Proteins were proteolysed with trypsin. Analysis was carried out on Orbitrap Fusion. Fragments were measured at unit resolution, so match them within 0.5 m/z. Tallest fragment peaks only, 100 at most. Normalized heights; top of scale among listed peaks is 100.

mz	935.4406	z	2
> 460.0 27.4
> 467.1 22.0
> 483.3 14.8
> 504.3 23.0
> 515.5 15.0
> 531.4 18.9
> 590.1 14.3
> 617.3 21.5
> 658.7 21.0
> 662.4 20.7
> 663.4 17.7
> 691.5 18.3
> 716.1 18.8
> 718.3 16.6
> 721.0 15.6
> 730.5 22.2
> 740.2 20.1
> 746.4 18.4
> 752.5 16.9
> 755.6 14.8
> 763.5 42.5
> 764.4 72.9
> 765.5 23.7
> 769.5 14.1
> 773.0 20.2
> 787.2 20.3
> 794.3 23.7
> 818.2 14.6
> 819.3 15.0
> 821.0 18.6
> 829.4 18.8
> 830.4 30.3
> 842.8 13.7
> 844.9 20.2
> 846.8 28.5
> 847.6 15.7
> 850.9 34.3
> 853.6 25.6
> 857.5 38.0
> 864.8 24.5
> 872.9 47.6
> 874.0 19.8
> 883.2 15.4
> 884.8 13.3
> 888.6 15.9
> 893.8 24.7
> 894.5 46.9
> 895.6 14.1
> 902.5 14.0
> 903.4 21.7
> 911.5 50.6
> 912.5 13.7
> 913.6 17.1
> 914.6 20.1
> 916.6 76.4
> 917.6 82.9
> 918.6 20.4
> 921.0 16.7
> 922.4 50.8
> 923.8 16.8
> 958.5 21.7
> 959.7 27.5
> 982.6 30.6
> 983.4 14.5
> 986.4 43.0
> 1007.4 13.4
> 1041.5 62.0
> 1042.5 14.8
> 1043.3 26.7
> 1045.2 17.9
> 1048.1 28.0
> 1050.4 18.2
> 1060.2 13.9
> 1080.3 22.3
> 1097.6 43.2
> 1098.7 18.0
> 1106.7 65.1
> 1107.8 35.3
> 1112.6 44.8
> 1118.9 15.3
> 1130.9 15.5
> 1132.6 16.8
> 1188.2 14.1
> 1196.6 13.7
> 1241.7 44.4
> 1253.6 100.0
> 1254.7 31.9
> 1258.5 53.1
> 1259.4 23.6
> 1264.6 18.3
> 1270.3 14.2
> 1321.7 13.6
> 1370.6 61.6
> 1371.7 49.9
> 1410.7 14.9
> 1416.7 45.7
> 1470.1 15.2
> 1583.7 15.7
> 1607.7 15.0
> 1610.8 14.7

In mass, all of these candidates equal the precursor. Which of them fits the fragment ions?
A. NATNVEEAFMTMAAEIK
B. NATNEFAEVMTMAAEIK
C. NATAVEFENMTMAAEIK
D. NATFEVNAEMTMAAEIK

NATNVEEAFMTMAAEIK, choice A.

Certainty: 99%
Fragment annotation: y5 = 531.4, y6 +M = 662.4, y7 +T = 763.5, y8 +M = 894.5, y9 +F = 1041.5, y10 +A = 1112.6, y11 +E = 1241.7, y12 +E = 1370.6, y14 +NV = 1583.7, b8 = 829.4, b13 = 1410.7, b15 +AE = 1610.8, b5-NH3 = 483.3, b9-H2O = 958.5, a7 = 730.5, y8+i = 895.6, y9+i = 1042.5, y12+i = 1371.7